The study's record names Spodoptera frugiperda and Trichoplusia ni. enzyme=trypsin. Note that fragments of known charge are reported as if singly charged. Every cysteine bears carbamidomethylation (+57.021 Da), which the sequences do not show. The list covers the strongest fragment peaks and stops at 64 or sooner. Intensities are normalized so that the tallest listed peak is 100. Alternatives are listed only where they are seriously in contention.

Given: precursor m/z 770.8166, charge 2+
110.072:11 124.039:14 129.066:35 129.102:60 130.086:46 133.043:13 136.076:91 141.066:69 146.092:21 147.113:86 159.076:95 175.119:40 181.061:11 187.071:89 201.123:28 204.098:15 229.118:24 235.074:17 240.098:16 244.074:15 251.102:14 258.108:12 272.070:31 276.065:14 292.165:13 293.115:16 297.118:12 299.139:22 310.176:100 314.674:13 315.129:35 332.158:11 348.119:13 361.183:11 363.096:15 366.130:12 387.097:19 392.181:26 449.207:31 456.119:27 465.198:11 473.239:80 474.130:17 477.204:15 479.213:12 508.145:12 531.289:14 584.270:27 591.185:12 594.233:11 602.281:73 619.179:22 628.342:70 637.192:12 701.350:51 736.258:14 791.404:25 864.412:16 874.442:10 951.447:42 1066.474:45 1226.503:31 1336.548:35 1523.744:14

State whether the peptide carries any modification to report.
None.

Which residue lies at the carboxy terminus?
K, that is, lysine.

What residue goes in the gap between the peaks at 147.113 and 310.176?
Difference 163.063, in line with tyrosine (Y) (residue mass 163.063).

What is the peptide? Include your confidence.
GEQCDSYVEYYK - secure, 99%

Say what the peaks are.
147.113 = y1+ +K; 310.176 = y2+ +Y; 473.239 = y3+ +Y; 602.281 = y4+ +E; 701.350 = y5+ +V; 864.412 = y6+ +Y; 951.447 = y7+ +S; 1066.474 = y8+ +D; 1226.503 = y9+ +C; 187.071 = b2+ +GE; 315.129 = b3+ +Q; 129.102 = y1-H2O+; 130.086 = y1-NH3+; 292.165 = y2-H2O+; 584.270 = y4-H2O+; 1336.548 = y10-H2O+; 297.118 = b3-H2O+; 159.076 = a2+; 201.123 = int VE-CO; 229.118 = int VE; 240.098 = int EQ-H2O; 251.102 = int SY; 258.108 = int EQ; 276.065 = int CD; 293.115 = int EY; 348.119 = int DSY-H2O; 363.096 = int CDS; 366.130 = int DSY; 392.181 = int YVE; 465.198 = int DSYV; 479.213 = int SYVE; 133.043 = imm(C(cam)); 136.076 = imm(Y)

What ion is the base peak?
The peak at m/z 310.176 is the ion y2+, which here means the last 2 residues (YK), charge 1+.